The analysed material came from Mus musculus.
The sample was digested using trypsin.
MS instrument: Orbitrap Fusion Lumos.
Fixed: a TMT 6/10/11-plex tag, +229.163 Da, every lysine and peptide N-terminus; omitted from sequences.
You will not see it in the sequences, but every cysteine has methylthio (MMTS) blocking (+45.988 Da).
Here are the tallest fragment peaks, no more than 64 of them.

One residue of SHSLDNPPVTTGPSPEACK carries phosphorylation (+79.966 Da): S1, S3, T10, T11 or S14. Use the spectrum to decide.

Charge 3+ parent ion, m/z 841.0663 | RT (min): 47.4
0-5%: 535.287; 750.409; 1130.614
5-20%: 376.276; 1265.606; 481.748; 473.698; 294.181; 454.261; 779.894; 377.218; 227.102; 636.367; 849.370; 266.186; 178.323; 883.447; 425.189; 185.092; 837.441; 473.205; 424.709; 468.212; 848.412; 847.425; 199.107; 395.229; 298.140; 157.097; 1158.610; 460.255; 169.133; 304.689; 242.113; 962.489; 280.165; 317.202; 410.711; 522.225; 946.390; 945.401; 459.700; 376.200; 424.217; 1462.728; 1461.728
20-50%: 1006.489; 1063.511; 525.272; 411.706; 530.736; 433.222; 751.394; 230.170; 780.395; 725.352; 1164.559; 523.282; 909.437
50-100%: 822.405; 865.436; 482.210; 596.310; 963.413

For b1 at 317.202 and b2 at 454.261, S3 gives a match and placement on S1 gives none. Agreement with b6^2 at 482.210, b7^2 at 530.736 and b6 at 963.413 is found for S3 but not for T10. The modification must be on S3, not on T11, to fit b6^2 at 482.210, b7^2 at 530.736 and b6 at 963.413. Position of the modification: S3. Written out: SHS(ph)LDNPPVTTGPSPEACK.

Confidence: secure
Ion assignments:
376.276 → y1
525.272 → y2
596.310 → y3
725.352 → y4
822.405 → y5
411.706 → y5^2
909.437 → y6
1006.489 → y7
1063.511 → y8
1164.559 → y9
1265.606 → y10
1461.728 → y12
779.894 → y13^2
317.202 → b1
454.261 → b2
849.370 → b5
425.189 → b5^2
963.413 → b6
482.210 → b6^2
530.736 → b7^2
523.282 → b3-98
636.367 → b4-98
751.394 → b5-98
376.200 → b5-98^2
865.436 → b6-98
945.401 → b6-18
946.390 → b6-17
433.222 → b6-98^2
473.205 → b6-18^2
473.698 → b6-17^2
962.489 → b7-98
481.748 → b7-98^2
522.225 → b7-17^2
1158.610 → b9-98
157.097 → int. PS-28
185.092 → int. PS
199.107 → int. PE-28
227.102 → int. PE
242.113 → int. GPS
294.181 → int. PPV
298.140 → int. PEA
395.229 → int. PPVT
230.170 → tag ion
780.395 → y13^2+i
1462.728 → y12+i